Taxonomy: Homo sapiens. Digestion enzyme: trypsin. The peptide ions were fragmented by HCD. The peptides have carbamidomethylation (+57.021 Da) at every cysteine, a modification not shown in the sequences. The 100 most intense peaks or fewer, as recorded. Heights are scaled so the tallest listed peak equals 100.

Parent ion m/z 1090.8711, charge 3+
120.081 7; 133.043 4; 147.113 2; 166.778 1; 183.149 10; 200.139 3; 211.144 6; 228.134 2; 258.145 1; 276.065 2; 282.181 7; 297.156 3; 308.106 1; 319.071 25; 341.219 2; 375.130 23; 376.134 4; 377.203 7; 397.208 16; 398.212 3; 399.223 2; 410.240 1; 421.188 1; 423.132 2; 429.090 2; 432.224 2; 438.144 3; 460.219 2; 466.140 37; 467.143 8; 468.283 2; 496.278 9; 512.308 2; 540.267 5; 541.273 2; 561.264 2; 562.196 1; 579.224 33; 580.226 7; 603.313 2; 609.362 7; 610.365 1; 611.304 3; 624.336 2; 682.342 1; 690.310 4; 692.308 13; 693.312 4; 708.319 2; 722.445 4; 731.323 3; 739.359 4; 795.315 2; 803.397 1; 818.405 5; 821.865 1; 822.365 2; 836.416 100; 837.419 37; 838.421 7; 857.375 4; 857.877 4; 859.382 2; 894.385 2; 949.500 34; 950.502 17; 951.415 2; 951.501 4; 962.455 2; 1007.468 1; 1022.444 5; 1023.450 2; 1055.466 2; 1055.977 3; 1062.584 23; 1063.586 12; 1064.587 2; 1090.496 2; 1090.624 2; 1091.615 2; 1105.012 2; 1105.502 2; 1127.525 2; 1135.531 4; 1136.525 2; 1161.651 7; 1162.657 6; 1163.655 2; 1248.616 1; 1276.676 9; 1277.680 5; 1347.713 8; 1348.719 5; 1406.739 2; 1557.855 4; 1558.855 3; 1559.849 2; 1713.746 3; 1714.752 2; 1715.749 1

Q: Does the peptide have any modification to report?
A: Yes: carbamylation on the N-terminus.

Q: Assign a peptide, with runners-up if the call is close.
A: (carb)-DCFIIYQGHHGDVGAPIADVILPGAAYTEK (very high)

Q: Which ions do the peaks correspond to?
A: 836.416 = y8, 466.140 = b3, 837.419 = y8 13C, 949.500 = y9, 579.224 = b4, 319.071 = b2, 1062.584 = y10, 950.502 = y9 13C, 397.208 = int. PIAD, 692.308 = b5, 1063.586 = y10 13C, 183.149 = int. PI-CO, 1276.676 = y12, 496.278 = int. PIADV, 467.143 = b3 13C, 1347.713 = y13, 1161.651 = y11, 120.081 = imm. F, 377.203 = y3, 838.421 = y8 13C2, 580.226 = b4 13C, 609.362 = int. PIADVI, 282.181 = int. API, 1162.657 = y11 13C, 211.144 = int. PI, 1277.680 = y12 13C, 540.267 = y4, 1022.444 = b8-H2O, 1348.719 = y13 13C, 818.405 = y8-H2O, 857.877 = b15(2+) 13C, 739.359 = y7, 133.043 = imm. C(cam), 951.501 = y9 13C2, 1557.855 = y15, 693.312 = b5 13C, 857.375 = b15(2+), 297.156 = int. PGAA, 611.304 = y5, 398.212 = int. PIAD 13C, 438.144 = a3, 1713.746 = b15, 1558.855 = y15 13C, 1064.587 = y10 13C2, 228.134 = int. VGA, 460.219 = int. PGAAY, 1163.655 = y11 13C2, 1023.450 = b8-H2O 13C, 1105.012 = b20(2+), 561.264 = int. PGAAYT, 147.113 = y1, 399.223 = int. IADV, 1714.752 = b15 13C, 1559.849 = y15 13C2, 541.273 = y4 13C, 822.365 = b14(2+) 13C, 258.145 = y2-H2O, 308.106 = int. CF, 610.365 = int. PIADVI 13C, 682.342 = y6, 421.188 = int. CFI, 821.865 = b14(2+), 1715.749 = b15 13C2

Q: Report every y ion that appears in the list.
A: y1, y3, y4, y5, y6, y7, y8, y9, y10, y11, y12, y13 and y15.

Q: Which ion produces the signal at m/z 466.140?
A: m/z 466.140 = b3; the first 3 residues (DCF), charge 1+.